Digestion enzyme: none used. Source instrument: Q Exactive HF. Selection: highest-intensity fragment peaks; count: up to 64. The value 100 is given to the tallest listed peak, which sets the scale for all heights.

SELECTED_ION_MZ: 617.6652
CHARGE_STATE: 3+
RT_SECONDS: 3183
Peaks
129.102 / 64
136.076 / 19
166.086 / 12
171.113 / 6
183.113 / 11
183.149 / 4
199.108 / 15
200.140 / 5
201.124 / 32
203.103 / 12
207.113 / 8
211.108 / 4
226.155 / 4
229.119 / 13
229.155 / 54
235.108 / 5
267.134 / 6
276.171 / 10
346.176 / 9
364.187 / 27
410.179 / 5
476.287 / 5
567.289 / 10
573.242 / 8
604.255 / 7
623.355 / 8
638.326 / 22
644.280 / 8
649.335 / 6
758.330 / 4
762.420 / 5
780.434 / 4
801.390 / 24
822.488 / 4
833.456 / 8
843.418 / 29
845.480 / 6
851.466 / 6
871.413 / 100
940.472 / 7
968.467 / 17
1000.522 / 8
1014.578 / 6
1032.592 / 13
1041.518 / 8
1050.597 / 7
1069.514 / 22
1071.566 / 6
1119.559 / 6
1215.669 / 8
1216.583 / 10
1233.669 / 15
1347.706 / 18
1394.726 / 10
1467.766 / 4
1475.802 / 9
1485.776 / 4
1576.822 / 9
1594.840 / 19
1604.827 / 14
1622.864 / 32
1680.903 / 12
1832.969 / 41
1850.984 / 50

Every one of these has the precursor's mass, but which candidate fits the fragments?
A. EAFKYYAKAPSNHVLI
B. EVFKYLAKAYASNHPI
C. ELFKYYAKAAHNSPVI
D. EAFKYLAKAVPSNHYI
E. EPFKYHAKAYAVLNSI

Option B, EVFKYLAKAYASNHPI. Count of matched b and y ions: 0 for A, 13 for B, 0 for C, 0 for D and 0 for E.

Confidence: high
Ion assignments: 229.155: y2 +PI; 567.289: y5 +SNH; 638.326: y6 +A; 801.390: y7 +Y; 1000.522: y9 +KA; 1071.566: y10 +A; 1347.706: y12 +YL; 1475.802: y13 +K; 229.119: b2 +EV; 780.434: b6; 851.466: b7 +A; 1050.597: b9 +KA; 1485.776: b13; 211.108: b2-H2O; 649.335: b5-H2O; 762.420: b6-H2O; 833.456: b7-H2O; 1032.592: b9-H2O; 1467.766: b13-H2O; 1604.827: b14-H2O; 201.124: a2; 1850.984: prec; 410.179: int. ASNH; 476.287: int. KYLA; 136.076: imm(Y)